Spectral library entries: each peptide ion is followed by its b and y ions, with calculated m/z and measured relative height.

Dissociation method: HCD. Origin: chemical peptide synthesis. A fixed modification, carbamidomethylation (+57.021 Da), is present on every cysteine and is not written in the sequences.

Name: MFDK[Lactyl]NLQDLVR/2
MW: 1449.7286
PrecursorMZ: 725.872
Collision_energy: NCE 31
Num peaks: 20
175.119 100 y1
274.187 18 y2
279.116 20 b2
387.271 37 y3
394.143 10 b3
475.226 1 b7^2+
502.298 38 y4
529.304 9 y8^2+
586.817 2 y9^2+
594.259 7 b4
630.357 60 y5
638.816 2 b10^2+
660.351 7 y10^2+
743.441 41 y6
821.386 4 b6
857.484 82 y7
949.445 5 b7
1057.600 26 y8
1172.627 74 y9
1319.695 13 y10

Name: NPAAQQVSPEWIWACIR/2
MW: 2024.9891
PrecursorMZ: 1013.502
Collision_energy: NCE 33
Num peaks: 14
175.119 73 y1
212.103 100 b2
283.140 82 b3
288.203 37 y2
354.177 37 b4
448.234 16 y3
482.236 12 b5
519.271 40 y4
610.294 21 b6
705.350 32 y5
818.434 20 y6
1004.513 19 y7
1230.609 55 y9
1317.641 59 y10

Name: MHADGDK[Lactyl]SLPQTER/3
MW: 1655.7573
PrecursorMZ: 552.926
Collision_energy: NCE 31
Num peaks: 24
175.119 16 y1
267.138 2 y4^2+
269.107 19 b2
304.162 2 y2
315.664 41 y5^2+
340.144 5 b3
372.206 7 y6^2+
405.209 13 y3
414.171 7 b7^2+
455.171 3 b4
457.687 10 b8^2+
515.780 2 y8^2+
533.268 12 y4
627.219 11 b6
630.321 100 y5
677.309 1 b12^2+
741.830 1 b13^2+
743.405 7 y6
827.335 6 b7
830.437 13 y7
914.367 22 b8
1027.451 4 b9
1145.580 1 y9
1388.665 1 y12

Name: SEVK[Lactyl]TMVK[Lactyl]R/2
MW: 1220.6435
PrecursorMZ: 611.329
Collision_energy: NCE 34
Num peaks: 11
175.119 100 y1
217.082 49 b2
303.176 9 y4^2+
316.150 7 b3
375.235 9 y2
453.758 4 y6^2+
474.303 5 y3
605.344 25 y4
706.392 90 y5
906.508 55 y6
1005.576 28 y7

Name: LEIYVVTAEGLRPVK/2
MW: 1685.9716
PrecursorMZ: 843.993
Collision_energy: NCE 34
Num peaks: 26
147.113 7 y1
243.134 85 b2
246.181 1 y2
343.234 7 y3
356.218 41 b3
485.788 3 y9^2+
499.335 6 y4
519.281 14 b4
535.322 3 y10^2+
584.856 4 y11^2+
612.419 2 y5
618.350 9 b5
666.388 6 y12^2+
669.441 26 y6
717.418 2 b6
722.930 7 y13^2+
787.451 1 y14^2+
798.483 21 y7
869.520 33 y8
970.568 88 y9
1069.636 100 y10
1168.705 52 y11
1331.768 44 y12
1344.752 6 b12
1444.852 9 y13
1540.873 1 b14

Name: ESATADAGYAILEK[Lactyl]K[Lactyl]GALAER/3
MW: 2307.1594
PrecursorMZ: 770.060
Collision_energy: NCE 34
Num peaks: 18
175.119 39 y1
217.082 4 b2
288.119 9 b3
304.162 14 y2
375.199 29 y3
488.283 19 y4
559.320 14 y5
616.341 100 y6
703.289 6 b8
816.457 52 y7
866.353 9 b9
937.390 12 b10
1016.573 36 y8
1050.474 9 b11
1145.616 49 y9
1258.700 36 y10
1371.784 8 y11
1442.821 5 y12

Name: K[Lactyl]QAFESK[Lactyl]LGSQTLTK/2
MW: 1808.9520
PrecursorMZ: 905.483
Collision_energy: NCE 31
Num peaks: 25
147.113 73 y1
248.160 27 y2
329.182 100 b2
361.245 2 y3
400.219 77 b3
462.292 26 y4
547.287 8 b4
567.295 4 b9^2+
590.351 12 y5
676.330 39 b5
677.383 25 y6
734.404 65 y7
781.907 17 b13^2+
805.425 5 y14^2+
847.488 58 y8
1047.604 3 y9
1076.562 2 b8
1134.636 45 y10
1220.616 7 b10
1263.679 19 y11
1348.674 7 b11
1410.747 42 y12
1481.785 58 y13
1562.806 59 b13
1663.854 4 b14

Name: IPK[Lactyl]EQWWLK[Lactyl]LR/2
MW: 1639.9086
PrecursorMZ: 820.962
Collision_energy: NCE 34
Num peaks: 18
175.119 35 y1
211.144 13 b2
288.203 18 y2
411.260 21 b3
488.319 25 y3
540.303 6 b4
601.403 29 y4
668.361 6 b5
715.893 3 y9^2+
764.420 60 y10^2+
787.482 52 y5
854.441 2 b6
973.562 51 y6
1040.520 5 b7
1101.620 59 y7
1230.663 100 y8
1430.779 49 y9
1527.832 13 y10

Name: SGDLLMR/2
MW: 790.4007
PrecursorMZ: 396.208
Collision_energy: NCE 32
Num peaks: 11
145.061 89 b2
175.119 100 y1
260.088 76 b3
266.667 5 y4^2+
306.159 39 y2
373.172 12 b4
419.243 81 y3
486.256 3 b5
532.328 71 y4
647.354 94 y5
704.376 38 y6

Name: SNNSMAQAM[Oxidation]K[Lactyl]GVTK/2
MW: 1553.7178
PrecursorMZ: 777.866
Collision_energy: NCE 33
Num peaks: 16
147.113 17 y1
202.082 100 b2
248.160 43 y2
316.125 30 b3
347.229 12 y3
403.157 31 b4
404.250 48 y4
534.198 4 b5
604.366 39 y5
751.402 31 y6
822.439 53 y7
950.498 54 y8
1021.535 92 y9
1152.575 34 y10
1239.607 20 y11
1353.650 9 y12

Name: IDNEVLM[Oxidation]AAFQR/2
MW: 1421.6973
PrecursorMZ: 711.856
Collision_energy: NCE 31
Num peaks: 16
175.119 46 y1
229.118 24 b2
343.161 29 b3
426.723 3 y7^2+
450.246 40 y3
472.204 32 b4
521.283 22 y4
571.272 6 b5
592.320 30 y5
739.356 32 y6
831.392 8 b7
852.440 100 y7
902.429 7 b8
951.508 33 y8
1080.551 6 y9
1309.620 3 y11

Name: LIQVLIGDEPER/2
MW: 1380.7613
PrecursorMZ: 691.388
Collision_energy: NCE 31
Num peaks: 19
175.119 37 y1
227.175 40 b2
304.162 3 y2
355.234 92 b3
401.214 38 y3
408.198 8 y7^2+
454.302 54 b4
530.257 59 y4
567.386 11 b5
578.304 2 y10^2+
645.284 30 y5
680.471 2 b6
702.305 96 y6
815.389 100 y7
928.473 94 y8
981.562 1 b9
1027.542 51 y9
1155.600 28 y10
1268.684 1 y11

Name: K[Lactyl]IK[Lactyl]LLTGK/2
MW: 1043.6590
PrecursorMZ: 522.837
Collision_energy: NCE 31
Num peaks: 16
147.113 56 y1
204.134 51 y2
266.179 1 y5^2+
305.182 61 y3
314.207 38 b2
366.237 3 y6^2+
418.266 29 y4
422.779 3 y7^2+
514.324 52 b3
531.350 31 y5
627.408 13 b4
731.466 100 y6
740.492 2 b5
841.539 2 b6
844.550 28 y7
898.561 1 b7